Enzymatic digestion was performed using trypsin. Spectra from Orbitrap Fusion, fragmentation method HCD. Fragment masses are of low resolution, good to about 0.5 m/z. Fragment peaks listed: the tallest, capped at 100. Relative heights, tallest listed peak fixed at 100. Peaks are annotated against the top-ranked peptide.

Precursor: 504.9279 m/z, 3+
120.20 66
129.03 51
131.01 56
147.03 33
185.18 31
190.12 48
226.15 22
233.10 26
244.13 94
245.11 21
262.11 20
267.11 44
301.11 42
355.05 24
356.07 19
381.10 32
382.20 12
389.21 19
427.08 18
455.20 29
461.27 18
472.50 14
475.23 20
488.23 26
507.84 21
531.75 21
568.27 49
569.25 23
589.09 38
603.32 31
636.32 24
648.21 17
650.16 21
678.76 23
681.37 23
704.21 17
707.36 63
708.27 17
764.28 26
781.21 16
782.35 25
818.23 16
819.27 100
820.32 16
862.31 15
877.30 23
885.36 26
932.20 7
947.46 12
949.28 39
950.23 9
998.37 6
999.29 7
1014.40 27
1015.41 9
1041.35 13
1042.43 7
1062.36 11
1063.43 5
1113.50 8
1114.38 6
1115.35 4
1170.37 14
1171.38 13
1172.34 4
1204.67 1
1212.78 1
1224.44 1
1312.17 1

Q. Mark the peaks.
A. 129.03 [a2 or y1-H2O]; 147.03 [y1]; 226.15 [y2-H2O]; 244.13 [y2]; 301.11 [y5 2+]; 488.23 [y4]; 507.84 [y8 2+]; 636.32 [b6]; 678.76 [y11 2+]; 707.36 [y12 2+]; 764.28 [y6]; 877.30 [y7]; 1014.40 [y8]; 1015.41 [y8 isotope]; 1113.50 [y9]; 1114.38 [y9 isotope]

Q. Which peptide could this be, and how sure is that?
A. VGDQVHLYIDEPK, 99%